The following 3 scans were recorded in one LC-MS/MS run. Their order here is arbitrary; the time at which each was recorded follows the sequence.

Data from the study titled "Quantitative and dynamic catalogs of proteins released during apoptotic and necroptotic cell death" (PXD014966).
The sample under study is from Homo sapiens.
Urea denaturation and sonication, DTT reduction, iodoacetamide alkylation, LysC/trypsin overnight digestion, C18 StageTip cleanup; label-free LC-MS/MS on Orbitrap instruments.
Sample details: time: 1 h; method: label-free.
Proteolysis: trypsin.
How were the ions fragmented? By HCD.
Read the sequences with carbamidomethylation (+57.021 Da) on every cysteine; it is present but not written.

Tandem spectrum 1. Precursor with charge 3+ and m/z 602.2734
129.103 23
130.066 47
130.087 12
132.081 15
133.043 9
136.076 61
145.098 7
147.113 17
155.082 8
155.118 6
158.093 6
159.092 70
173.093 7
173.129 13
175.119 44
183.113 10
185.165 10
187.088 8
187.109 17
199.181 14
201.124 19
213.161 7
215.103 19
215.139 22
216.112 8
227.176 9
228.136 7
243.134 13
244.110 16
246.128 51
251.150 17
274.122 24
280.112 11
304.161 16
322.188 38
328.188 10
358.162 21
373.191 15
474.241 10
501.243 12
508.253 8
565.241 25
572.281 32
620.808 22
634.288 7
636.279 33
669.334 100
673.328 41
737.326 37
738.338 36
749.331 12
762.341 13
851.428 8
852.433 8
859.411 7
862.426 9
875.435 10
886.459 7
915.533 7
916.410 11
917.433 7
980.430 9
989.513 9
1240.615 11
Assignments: y1 +R (175.119) | y2 +E (304.161) | y4 +NM(+15.99) (565.241) | y5 +A (636.279) | y6 +T (737.326) | y8 +GW (980.430) | b2 +CI (274.122) | b3 +V (373.191) | b4 +T (474.241) | y1-NH3 (158.093) | y4-CH4SO (501.243) | y5-CH4SO (572.281) | y6-CH4SO (673.328) | y7-CH4SO (859.411) | a1 (133.043) | a2 (246.128) | Y immonium (136.076) | W immonium (159.092)
Putative peptide: CIVTSTYGWTANM(+15.99)ER
Estimated confidence: 99%
Recorded at 56.1 min

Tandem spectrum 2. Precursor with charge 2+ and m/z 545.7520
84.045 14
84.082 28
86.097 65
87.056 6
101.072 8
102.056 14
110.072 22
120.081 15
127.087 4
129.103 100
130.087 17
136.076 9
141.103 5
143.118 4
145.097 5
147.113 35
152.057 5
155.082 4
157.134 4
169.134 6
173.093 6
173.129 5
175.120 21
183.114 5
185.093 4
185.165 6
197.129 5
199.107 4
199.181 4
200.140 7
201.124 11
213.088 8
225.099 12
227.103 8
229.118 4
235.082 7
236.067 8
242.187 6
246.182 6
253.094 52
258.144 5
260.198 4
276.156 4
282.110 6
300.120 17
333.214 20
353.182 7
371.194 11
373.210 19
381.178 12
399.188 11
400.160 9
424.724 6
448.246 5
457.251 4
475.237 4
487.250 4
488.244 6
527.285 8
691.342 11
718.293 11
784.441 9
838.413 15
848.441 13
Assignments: y1 +K (147.113) | y2 +E (276.156) | y3 +P (373.210) | y4 +N (487.250) | y6 +GF (691.342) | y7 +F (838.413) | y8^2 +H (488.244) | b2 +DH (253.094) | b3 +F (400.160) | b6 +GFN (718.293) | y1-H2O (129.103) | y1-NH3 (130.087) | y2-H2O (258.144) | b2-H2O (235.082) | a2 (225.099) | E-H2O immonium (84.045) | K-NH3 immonium (84.082) | N immonium (87.056) | E immonium (102.056) | H immonium (110.072) | F immonium (120.081)
Putative peptide: DHFGFNPEK
Estimated confidence: 99%
Recorded at 35.6 min

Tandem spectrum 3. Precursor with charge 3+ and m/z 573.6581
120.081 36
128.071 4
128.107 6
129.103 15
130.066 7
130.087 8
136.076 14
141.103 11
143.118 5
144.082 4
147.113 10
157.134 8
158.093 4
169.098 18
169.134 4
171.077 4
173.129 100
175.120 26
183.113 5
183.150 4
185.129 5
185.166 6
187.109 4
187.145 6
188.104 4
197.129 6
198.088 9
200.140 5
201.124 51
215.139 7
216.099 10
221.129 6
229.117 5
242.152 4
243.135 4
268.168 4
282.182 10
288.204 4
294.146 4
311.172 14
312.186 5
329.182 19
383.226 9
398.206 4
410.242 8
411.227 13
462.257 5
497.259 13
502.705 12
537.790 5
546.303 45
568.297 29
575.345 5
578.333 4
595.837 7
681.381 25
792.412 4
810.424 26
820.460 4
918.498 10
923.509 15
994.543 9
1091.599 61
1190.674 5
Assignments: y1 +R (175.120) | y4 +NAH (497.259) | y5 +A (568.297) | y6 +I (681.381) | y7 +E (810.424) | y8 +L (923.509) | y8^2 (462.257) | y9 +A (994.543) | y10 +P (1091.599) | y10^2 (546.303) | y11 +V (1190.674) | y11^2 (595.837) | b2 +SI (201.124) | b3 +Q (329.182) | y1-NH3 (158.093) | y7-H2O (792.412) | y10-NH3^2 (537.790) | b2-H2O (183.113) | b3-H2O (311.172) | b4-H2O (398.206) | a2 (173.129) | int(PA-CO) (141.103) | int(AL-CO) (157.134) | int(PA) (169.098) | int(VP-CO) (169.134) | int(AL) (185.129) | int(QS-CO) (188.104) | int(VP) (197.129) | int(QS-H2O) (198.088) | int(LE-CO) (215.139) | int(QS) (216.099) | int(IQ) (242.152) | int(LE) (243.135) | int(VPA) (268.168) | int(PAL) (282.182) | int(PALE) (411.227)
Putative peptide: SIQSIVPALEIANAHR
Estimated confidence: 99%
Recorded at 80.0 min